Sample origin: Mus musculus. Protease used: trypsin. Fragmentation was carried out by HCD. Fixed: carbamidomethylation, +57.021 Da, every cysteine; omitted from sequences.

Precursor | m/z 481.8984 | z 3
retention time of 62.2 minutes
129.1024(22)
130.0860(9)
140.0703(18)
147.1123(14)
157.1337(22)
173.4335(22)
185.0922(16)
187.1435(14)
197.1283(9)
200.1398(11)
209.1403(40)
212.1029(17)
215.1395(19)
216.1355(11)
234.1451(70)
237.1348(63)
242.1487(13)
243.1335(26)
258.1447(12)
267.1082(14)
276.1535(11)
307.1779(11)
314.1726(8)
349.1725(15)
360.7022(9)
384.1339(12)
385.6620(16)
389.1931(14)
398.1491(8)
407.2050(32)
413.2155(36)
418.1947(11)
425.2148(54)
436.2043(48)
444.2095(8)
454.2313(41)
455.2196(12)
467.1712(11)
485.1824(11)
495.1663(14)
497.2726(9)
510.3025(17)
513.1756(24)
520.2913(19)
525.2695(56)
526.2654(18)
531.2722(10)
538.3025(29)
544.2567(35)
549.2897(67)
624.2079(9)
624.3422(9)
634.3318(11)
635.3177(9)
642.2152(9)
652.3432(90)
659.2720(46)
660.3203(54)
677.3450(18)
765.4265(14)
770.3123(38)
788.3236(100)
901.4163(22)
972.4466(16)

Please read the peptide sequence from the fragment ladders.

The precursor sits at m/z 481.8984 with charge 3+, so the neutral mass is 1442.673 Da.

The y series goes from the C-terminus, and its starting value is water plus a proton (19.018):
y1 147.1123: +128.0945 = K
y2 276.1535: +129.0412 = E
y3 413.2155: +137.0620 = H
y4 544.2567: +131.0412 = M
y5 659.2720: +115.0153 = D
y6 788.3236: +129.0516 = E
y7 901.4163: +113.0927 = L/I
y8 972.4466: +71.0303 = A
Interval from the last y ion to the full peptide (MH+): 471.23 = an unread stretch

These singly charged ions give only part of the sequence: <471.23>ALEDMHEK. Each L may be isoleucine.

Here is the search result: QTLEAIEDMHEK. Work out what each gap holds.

471.23: QTLE, 471.233 by calculation
Total: 1442.671 Da calculated, 1442.673 Da from the precursor.

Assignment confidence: very high
Explained peaks:
- 147.1123: y(1)
- 276.1535: y(2)
- 413.2155: y(3)
- 544.2567: y(4)
- 659.2720: y(5)
- 788.3236: y(6)
- 901.4163: y(7)
- 972.4466: y(8)
- 129.1024: y(1)-18
- 130.0860: y(1)-17
- 258.1447: y(2)-18
- 770.3123: y(6)-18
- 385.6620: y(6)-18(2+)
- 212.1029: b(2)-18
- 454.2313: b(4)-18
- 455.2196: b(4)-17
- 525.2695: b(5)-18
- 314.1726: int LEA
- 384.1339: int DMH
- 398.1491: int MHE
- 513.1756: int EDMH